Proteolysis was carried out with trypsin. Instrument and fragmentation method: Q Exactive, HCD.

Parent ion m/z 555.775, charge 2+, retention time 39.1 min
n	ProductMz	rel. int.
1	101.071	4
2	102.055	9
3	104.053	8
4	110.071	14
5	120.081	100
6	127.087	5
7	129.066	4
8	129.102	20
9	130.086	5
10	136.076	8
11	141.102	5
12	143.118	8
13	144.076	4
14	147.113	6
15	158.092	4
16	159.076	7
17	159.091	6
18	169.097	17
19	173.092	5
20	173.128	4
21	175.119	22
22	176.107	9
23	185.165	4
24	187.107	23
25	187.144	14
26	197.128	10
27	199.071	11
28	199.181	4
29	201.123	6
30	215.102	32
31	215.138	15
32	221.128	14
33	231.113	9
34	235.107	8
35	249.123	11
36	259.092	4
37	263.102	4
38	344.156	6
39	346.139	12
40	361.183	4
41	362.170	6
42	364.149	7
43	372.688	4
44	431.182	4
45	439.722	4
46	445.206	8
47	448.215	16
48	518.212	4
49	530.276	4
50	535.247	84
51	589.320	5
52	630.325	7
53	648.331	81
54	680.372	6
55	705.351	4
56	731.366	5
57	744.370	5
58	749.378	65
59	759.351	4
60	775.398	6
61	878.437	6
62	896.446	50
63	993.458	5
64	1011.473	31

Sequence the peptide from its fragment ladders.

The precursor, m/z 555.775 with charge state 2+, has neutral mass 1109.535 Da.

y ladder, starting at 19.018 for water plus a proton, read from the C-terminus:
y1 175.119: +156.101 = R
y2 361.183: +186.064 = E(+57.02)
y3 448.215: +87.032 = S
y4 535.247: +87.032 = S
y5 648.331: +113.084 = L/I
y6 749.378: +101.047 = T
y7 896.446: +147.068 = F
y8 1011.473: +115.027 = D
Step from the final y ion to the whole peptide (MH+): 99.07 = V

From the N-terminus, the b series, with one proton (1.007) as its origin:
b2 215.102: +214.095 = a gap that could be D + V
b3 362.170: +147.068 = F

The matched peptide reads VDFTLSSE[Carbamidomethyl]R and has a calculated mass of 1109.535 Da. These steps cannot tell L from I.

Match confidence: good
What each peak is:
175.119  y1
361.183  y2
448.215  y3
535.247  y4
648.331  y5
749.378  y6
896.446  y7
1011.473  y8
215.102  b2
362.170  b3
158.092  y1-NH3
630.325  y5-H2O
731.366  y6-H2O
878.437  y7-H2O
439.722  y7-H2O(2+)
993.458  y8-H2O
344.156  b3-H2O
445.206  b4-H2O
187.107  a2
173.128  internal LS-CO
187.144  internal TL-CO
197.128  internal TL-H2O
201.123  internal LS
215.138  internal TL
221.128  internal FT-CO
231.113  internal FT-H2O
235.107  internal DF-CO
249.123  internal FT
263.102  internal DF
346.139  internal DFT-H2O
364.149  internal DFT
120.081  F immonium